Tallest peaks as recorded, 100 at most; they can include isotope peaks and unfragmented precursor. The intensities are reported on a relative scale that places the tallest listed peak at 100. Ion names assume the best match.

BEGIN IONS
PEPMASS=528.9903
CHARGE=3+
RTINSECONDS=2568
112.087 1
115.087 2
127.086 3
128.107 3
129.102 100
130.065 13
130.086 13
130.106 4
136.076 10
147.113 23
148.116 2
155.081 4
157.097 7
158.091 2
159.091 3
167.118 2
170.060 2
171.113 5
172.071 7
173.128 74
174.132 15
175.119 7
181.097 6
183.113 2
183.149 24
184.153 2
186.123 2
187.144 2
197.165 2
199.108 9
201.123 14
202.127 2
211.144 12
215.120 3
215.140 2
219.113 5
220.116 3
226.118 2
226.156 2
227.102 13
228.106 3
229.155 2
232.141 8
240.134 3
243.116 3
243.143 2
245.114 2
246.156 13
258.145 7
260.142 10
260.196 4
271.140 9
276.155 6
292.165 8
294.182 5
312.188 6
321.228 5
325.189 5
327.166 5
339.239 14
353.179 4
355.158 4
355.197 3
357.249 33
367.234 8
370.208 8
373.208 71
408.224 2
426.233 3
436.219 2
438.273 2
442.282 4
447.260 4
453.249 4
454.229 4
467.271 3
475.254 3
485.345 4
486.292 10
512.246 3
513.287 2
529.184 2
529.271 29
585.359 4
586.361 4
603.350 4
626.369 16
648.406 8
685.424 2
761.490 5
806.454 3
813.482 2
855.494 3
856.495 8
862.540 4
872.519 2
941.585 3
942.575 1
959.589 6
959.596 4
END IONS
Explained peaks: 129.10 [a2]; 130.09 [y1-17]; 130.11 [a2 M+1]; 136.08 [Y immonium]; 147.11 [y1]; 148.12 [y1 M+1]; 157.10 [b2]; 260.14 [a3]; 260.20 [y2]; 339.24 [y3-18]; 357.25 [y3]; 475.25 [internal PTLY]; 485.35 [y4]; 513.29 [b5]; 603.35 [internal PTLYK]; 626.37 [b6]; 648.41 [y5]; 761.49 [y6]; 806.45 [b8-18]; 862.54 [y7]; 941.59 [y8-18]; 942.58 [y8-17]; 959.60 [y8]
Best match: GVMKPIPTLYKPLK [0.99]
Mods: none
Monoisotopic mass: 1583.9473 Da
Explained intensity: 34%
Bonds covered: 10 of 13
Probably co-isolated: SLGNVVIPEK (2+), giving 201.12 [b2]; 258.15 [b3]; 276.16 [y2]; 373.21 [y3]; 486.29 [y4]; 585.36 [y5]; 855.49 [y8]

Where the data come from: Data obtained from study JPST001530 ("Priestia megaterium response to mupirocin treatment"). Organism(s): Priestia megaterium NBRC 15308 = ATCC 14581. Protease used: trypsin. Spectra were acquired on Q Exactive.